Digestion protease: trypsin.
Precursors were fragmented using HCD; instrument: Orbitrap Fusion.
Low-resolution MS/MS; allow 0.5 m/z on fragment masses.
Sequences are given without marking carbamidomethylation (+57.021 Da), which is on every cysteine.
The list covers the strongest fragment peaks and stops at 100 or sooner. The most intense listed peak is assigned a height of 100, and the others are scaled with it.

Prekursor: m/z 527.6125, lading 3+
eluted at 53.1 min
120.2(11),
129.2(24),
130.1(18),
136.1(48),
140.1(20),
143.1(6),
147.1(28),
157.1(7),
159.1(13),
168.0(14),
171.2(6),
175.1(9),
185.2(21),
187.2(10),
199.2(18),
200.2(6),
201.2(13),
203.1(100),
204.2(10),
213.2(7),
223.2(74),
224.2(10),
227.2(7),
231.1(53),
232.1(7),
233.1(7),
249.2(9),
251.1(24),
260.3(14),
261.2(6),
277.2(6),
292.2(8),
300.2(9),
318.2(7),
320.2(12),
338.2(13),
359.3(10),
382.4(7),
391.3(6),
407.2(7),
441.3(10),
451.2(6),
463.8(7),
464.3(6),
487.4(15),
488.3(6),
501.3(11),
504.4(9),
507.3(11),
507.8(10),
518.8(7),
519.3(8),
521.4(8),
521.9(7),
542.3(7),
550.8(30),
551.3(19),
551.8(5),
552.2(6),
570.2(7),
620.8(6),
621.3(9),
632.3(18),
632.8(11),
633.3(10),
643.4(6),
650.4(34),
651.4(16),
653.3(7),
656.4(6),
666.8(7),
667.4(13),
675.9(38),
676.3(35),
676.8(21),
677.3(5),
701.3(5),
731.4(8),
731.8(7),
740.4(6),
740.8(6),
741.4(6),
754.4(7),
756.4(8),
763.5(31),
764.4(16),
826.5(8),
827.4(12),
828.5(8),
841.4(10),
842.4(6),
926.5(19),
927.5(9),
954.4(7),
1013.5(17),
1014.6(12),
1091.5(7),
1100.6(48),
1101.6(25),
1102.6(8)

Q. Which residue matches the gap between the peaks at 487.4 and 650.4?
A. Delta = 163.0; match: tyrosine (Y) (residue mass 163.1).

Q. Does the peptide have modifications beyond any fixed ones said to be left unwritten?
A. No modifications to list.

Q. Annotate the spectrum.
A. 147.1 [y1], 260.3 [y2], 359.3 [y3], 487.4 [y4], 650.4 [y5], 763.5 [y6], 382.4 [y6 2+], 926.5 [y7], 463.8 [y7 2+], 1013.5 [y8], 507.3 [y8 2+], 1100.6 [y9], 550.8 [y9 2+], 632.8 [y10 2+], 675.9 [y11 2+], 740.4 [y12 2+], 231.1 [b2], 318.2 [b3], 213.2 [b2-H2O], 300.2 [b3-H2O], 203.1 [a2], 136.1 [Imm-Y], 488.3 [y4 13C], 651.4 [y5 13C], 764.4 [y6 13C], 927.5 [y7 13C], 1014.6 [y8 13C], 1101.6 [y9 13C]

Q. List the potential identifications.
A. TESYSSYIYKVLK
Confidence: 0.99

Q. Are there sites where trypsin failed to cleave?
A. The sequence shows 1: after K10.